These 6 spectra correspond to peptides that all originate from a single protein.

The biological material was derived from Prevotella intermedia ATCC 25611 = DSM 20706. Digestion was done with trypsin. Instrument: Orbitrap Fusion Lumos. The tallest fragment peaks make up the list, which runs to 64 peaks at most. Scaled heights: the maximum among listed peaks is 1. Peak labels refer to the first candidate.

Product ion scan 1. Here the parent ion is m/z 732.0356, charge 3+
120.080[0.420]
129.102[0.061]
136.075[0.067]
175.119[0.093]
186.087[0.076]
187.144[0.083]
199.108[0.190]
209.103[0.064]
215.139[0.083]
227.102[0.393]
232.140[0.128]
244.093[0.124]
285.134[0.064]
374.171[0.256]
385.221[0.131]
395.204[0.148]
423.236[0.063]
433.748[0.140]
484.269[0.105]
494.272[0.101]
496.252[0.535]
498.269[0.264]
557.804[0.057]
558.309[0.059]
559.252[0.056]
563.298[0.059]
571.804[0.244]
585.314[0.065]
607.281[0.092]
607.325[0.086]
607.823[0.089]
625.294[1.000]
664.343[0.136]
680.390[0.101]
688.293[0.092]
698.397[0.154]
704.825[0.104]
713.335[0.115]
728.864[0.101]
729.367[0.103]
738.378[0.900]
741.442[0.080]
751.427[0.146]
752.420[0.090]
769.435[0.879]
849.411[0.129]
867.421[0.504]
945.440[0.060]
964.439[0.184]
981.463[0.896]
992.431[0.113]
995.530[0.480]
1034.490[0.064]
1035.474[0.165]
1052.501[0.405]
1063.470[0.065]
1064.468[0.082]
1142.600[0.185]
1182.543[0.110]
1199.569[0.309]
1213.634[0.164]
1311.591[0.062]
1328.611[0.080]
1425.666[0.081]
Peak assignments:
y1 +R: 175.119
y2 +G: 232.140
y3 +Y: 395.204
y4 +T: 496.252
y5 +E: 625.294
y6 +L: 738.378
y7 +E: 867.421
y8 +N: 981.463
y9 +A: 1052.501
y10 +F: 1199.569
y11 +E: 1328.611
y12 +P: 1425.666
y12(2+): 713.335
b4: 484.269
b5 +T: 585.314
b6 +L: 698.397
b7 +A: 769.435
b7(2+): 385.221
b8(2+) +P: 433.748
b9 +E: 995.530
b9(2+): 498.269
b10 +F: 1142.600
b10(2+): 571.804
b11 +A: 1213.634
b11(2+): 607.325
b12(2+) +N: 664.343
b13(2+) +E: 728.864
y5-H2O: 607.281
y7-H2O: 849.411
y8-NH3: 964.439
y9-H2O: 1034.490
y9-NH3: 1035.474
y10-NH3: 1182.543
y11-NH3: 1311.591
y12-NH3(2+): 704.825
b6-H2O: 680.390
b7-H2O: 751.427
a7: 741.442
int AN: 186.087
int TL-CO: 187.144
int PE-CO: 199.108
int HA: 209.103
int TL: 215.139
int PE: 227.102
int NE: 244.093
int FH: 285.134
int PEF: 374.171
int HATL: 423.236
int PEFAN: 559.252
int PEFANE: 688.293
imm. F: 120.080
imm. Y: 136.075
b11(2+)+i: 607.823
b13(2+)+i: 729.367
Candidate sequences:
#1 KFHATLAPEFANELETYGR: 0.99

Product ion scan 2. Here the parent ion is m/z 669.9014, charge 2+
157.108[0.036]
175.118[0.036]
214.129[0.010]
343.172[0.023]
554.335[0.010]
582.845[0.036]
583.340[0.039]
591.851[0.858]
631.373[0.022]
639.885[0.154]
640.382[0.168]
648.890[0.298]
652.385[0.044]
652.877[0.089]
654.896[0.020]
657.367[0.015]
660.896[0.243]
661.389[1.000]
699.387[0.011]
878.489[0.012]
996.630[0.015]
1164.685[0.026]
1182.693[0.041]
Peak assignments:
y1 +R: 175.118
y9: 996.630
y11 +GE: 1182.693
y11(2+): 591.851
b2 +RG: 214.129
b3 +E: 343.172
b6 +ISR: 699.387
b10(2+): 554.335
b11 +G: 1164.685
b11(2+): 582.845
y1-H2O: 157.108
y11-NH3(2+): 583.340
b8-NH3: 878.489
p-H2O(2+): 660.896
p-NH3(2+): 661.389
Candidate sequences:
#1 RGEISRPVVLGR: 0.99

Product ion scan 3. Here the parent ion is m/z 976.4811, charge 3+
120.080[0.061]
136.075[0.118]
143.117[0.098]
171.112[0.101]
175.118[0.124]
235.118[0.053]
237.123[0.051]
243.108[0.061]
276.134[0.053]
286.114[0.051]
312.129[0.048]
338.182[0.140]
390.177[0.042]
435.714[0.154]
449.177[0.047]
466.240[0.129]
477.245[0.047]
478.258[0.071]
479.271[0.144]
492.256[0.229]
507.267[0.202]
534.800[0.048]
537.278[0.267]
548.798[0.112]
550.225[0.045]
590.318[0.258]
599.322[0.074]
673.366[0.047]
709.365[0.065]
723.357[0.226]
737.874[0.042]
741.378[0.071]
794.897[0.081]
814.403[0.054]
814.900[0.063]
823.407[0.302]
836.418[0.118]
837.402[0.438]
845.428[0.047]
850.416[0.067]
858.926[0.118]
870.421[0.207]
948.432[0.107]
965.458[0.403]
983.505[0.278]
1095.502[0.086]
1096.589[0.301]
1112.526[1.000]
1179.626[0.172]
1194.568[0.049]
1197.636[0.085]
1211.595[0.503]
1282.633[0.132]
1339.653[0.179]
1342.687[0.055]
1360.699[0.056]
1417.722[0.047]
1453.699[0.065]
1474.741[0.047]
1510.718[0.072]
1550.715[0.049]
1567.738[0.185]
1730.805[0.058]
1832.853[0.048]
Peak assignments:
y1 +R: 175.118
y2 +Y: 338.182
y3 +Q: 466.240
y4 +A: 537.278
y5 +W: 723.357
y6 +N: 837.402
y7 +Q: 965.458
y8 +F: 1112.526
y9 +V: 1211.595
y10 +A: 1282.633
y11 +G: 1339.653
y12 +N: 1453.699
y13 +G: 1510.718
y14 +G: 1567.738
y15 +Y: 1730.805
b2 +AV: 171.112
b5 +AQH: 507.267
b7 +PH: 741.378
b8 +E: 870.421
b8(2+): 435.714
b9 +L: 983.505
b9(2+): 492.256
b10 +I: 1096.589
b10(2+): 548.798
b11 +T: 1197.636
b11(2+): 599.322
b12 +Y: 1360.699
b13 +G: 1417.722
b13(2+): 709.365
b14 +G: 1474.741
b14(2+): 737.874
b15(2+) +N: 794.897
b16(2+) +G: 823.407
b17(2+) +A: 858.926
y7-NH3: 948.432
y8-NH3: 1095.502
y9-NH3: 1194.568
y14-NH3: 1550.715
b11-H2O: 1179.626
b11-H2O(2+): 590.318
b12-H2O: 1342.687
b16-H2O(2+): 814.403
b16-NH3(2+): 814.900
b17-NH3(2+): 850.416
a2: 143.117
a5: 479.271
int HP: 235.118
int QN: 243.108
int FQ: 276.134
int GGNG: 286.114
int FQN: 390.177
int PHEL: 477.245
imm. F: 120.080
imm. Y: 136.075
Candidate sequences:
#1 AVAQHPHELITYGGNGAVFQNWAQYR: 0.99

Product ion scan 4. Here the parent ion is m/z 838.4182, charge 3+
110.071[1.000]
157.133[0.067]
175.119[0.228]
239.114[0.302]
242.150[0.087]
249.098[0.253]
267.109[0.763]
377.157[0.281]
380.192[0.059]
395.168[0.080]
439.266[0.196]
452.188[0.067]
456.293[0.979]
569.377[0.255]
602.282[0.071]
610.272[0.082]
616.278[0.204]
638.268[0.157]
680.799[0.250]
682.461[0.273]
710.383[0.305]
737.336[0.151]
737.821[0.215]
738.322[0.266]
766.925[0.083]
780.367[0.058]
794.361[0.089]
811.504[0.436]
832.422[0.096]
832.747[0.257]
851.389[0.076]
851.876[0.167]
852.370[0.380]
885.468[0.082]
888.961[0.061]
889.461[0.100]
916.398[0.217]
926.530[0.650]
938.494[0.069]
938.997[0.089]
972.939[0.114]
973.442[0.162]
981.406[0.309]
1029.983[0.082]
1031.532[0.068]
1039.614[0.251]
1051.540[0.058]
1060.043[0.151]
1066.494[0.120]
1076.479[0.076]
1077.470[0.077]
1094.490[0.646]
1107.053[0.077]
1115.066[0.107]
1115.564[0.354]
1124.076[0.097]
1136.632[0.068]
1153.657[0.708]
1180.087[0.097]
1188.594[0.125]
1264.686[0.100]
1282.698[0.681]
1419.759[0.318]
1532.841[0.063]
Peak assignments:
y1 +R: 175.119
y4 +PAI: 456.293
y5 +I: 569.377
y6 +L: 682.461
y7 +E: 811.504
y8 +D: 926.530
y9 +L: 1039.614
y10 +N: 1153.657
y11 +E: 1282.698
y12 +H: 1419.759
y12(2+): 710.383
y13 +L: 1532.841
y13(2+): 766.925
y15(2+) +DE: 888.961
y16(2+) +V: 938.494
y17(2+) +W: 1031.532
y18(2+) +G: 1060.043
y19(2+) +Q: 1124.076
y20(2+) +E: 1188.594
b2 +HE: 267.109
b3 +Q: 395.168
b4 +G: 452.188
b5 +W: 638.268
b6 +V: 737.336
b7 +D: 852.370
b8 +E: 981.406
b9 +L: 1094.490
b10(2+) +H: 616.278
b11(2+) +E: 680.799
b12(2+) +N: 737.821
b13(2+) +L: 794.361
b14(2+) +D: 851.876
b15(2+) +E: 916.398
b16(2+) +L: 972.939
y4-NH3: 439.266
y10-NH3: 1136.632
y11-H2O: 1264.686
y18-NH3(2+): 1051.540
y19-H2O(2+): 1115.066
y19-NH3(2+): 1115.564
y20-NH3(2+): 1180.087
b2-H2O: 249.098
b3-H2O: 377.157
b9-H2O: 1076.479
b9-NH3: 1077.470
a2: 239.114
a5: 610.272
a9: 1066.494
p-H2O(3+): 832.422
p-NH3(3+): 832.747
int ELH: 380.192
imm. H: 110.071
b12(2+)+i: 738.322
y15(2+)+i: 889.461
y16(2+)+i: 938.997
b16(2+)+i: 973.442
Candidate sequences:
#1 HEQGWVDELHENLDELIPAIR: 0.99

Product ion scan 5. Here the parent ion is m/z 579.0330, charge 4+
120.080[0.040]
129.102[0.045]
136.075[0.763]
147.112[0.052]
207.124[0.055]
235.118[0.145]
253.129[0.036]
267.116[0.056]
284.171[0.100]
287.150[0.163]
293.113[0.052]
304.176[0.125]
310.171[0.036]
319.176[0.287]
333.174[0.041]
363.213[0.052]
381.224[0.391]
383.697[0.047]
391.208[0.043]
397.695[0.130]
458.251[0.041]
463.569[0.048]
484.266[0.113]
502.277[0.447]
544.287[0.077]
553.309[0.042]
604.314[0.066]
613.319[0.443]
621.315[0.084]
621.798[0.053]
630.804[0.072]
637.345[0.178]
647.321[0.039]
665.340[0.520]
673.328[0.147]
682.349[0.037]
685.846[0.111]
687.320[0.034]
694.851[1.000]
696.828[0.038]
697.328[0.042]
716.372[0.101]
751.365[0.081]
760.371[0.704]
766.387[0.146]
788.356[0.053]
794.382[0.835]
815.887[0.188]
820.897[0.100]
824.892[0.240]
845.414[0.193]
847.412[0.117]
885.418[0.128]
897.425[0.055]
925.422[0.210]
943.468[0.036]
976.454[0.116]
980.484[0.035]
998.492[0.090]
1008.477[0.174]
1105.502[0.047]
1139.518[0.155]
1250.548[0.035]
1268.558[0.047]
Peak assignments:
y1 +K: 147.112
y2 +H: 284.171
y3 +P: 381.224
y4 +Y: 544.287
y5 +E: 673.328
y6 +D: 788.356
y8 +PI: 998.492
y10(2+) +AR: 613.319
y11(2+) +Y: 694.851
y11(3+): 463.569
y12(2+) +M: 760.371
y13(2+) +E: 824.892
b2 +FR: 304.176
b4 +PT: 502.277
b5 +Y: 665.340
b5(2+): 333.174
b6 +E: 794.382
b6(2+): 397.695
b7 +M: 925.422
b13(2+): 820.897
b14(2+) +E: 885.418
y1-H2O: 129.102
y3-H2O: 363.213
y8-H2O: 980.484
y10-H2O(2+): 604.314
y11-H2O(2+): 685.846
y12-H2O(2+): 751.365
y13-H2O(2+): 815.887
y14-H2O(2+): 897.425
b2-NH3: 287.150
b4-H2O: 484.266
a5: 637.345
a6: 766.387
int PH-CO: 207.124
int PH: 235.118
int YE: 293.113
int YAR: 391.208
imm. F: 120.080
imm. Y: 136.075
Candidate sequences:
#1 FRPTYEMYARPIDEYPHK: 0.99

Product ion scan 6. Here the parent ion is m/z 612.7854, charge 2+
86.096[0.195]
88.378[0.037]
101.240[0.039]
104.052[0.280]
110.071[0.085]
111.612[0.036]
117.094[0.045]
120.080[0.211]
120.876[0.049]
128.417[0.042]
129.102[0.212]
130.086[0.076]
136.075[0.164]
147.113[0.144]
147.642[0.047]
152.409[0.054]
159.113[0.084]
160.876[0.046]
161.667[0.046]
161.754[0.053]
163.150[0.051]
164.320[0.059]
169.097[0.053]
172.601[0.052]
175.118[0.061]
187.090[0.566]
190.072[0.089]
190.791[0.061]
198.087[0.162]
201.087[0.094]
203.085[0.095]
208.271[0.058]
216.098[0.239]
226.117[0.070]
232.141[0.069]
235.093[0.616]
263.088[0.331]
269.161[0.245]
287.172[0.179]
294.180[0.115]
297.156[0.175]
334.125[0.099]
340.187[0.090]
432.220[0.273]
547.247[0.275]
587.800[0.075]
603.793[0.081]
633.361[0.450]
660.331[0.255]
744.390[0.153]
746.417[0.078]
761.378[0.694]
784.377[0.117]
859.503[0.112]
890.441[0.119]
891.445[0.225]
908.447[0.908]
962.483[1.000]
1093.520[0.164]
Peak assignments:
y1 +K: 147.113
y2 +F: 294.180
y5 +PEL: 633.361
y7 +EE: 891.445
y8 +A: 962.483
y9 +M: 1093.520
b2 +MM: 263.088
b3 +A: 334.125
y1-H2O: 129.102
y1-NH3: 130.086
y6-H2O: 744.390
a2: 235.093
int PEL: 340.187
imm. L/I: 86.096
imm. M: 104.052
imm. F: 120.080
Candidate sequences:
#1 MMAEEPELFK: 0.99

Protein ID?
Urocanate hydratase (hutU, A0A2A6EE48).

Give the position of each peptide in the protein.
KFHATLAPEFANELETYGR (57-75), FRPTYEMYARPIDEYPHK (81-98), AVAQHPHELITYGGNGAVFQNWAQYR (116-141), HEQGWVDELHENLDELIPAIR (280-300), MMAEEPELFK (361-370), RGEISRPVVLGR (523-534).

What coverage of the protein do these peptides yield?
Coverage = 106/665 residues = 16%.